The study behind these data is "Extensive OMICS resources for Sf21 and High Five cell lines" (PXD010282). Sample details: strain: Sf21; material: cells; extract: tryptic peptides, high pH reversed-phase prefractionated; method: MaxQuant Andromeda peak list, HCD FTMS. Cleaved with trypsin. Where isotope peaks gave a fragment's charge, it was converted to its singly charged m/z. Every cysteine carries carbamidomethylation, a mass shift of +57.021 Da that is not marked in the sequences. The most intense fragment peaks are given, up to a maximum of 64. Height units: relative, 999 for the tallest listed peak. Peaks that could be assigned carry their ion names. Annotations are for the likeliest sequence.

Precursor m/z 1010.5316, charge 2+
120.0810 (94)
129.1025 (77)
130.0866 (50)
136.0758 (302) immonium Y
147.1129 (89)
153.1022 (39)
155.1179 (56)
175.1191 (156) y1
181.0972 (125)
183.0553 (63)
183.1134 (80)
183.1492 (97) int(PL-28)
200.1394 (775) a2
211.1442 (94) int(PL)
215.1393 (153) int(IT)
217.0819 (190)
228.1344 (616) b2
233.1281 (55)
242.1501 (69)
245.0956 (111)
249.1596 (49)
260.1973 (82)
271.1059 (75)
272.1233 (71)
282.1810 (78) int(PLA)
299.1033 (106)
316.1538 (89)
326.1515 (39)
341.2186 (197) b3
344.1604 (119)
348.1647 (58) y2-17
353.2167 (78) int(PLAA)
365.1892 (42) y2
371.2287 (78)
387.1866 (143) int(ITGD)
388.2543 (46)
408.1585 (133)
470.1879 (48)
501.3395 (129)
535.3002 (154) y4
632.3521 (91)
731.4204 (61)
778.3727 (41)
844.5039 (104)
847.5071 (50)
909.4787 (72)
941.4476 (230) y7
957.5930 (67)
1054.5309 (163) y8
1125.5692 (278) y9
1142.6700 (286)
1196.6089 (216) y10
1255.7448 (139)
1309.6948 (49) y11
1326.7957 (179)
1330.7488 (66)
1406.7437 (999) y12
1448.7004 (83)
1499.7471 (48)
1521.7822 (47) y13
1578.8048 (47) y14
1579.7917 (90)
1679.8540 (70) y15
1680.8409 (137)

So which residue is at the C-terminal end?
Arginine, R.

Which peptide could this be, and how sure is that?
NIITGDPLAAIYNEGIW[+3.9949]R [90%]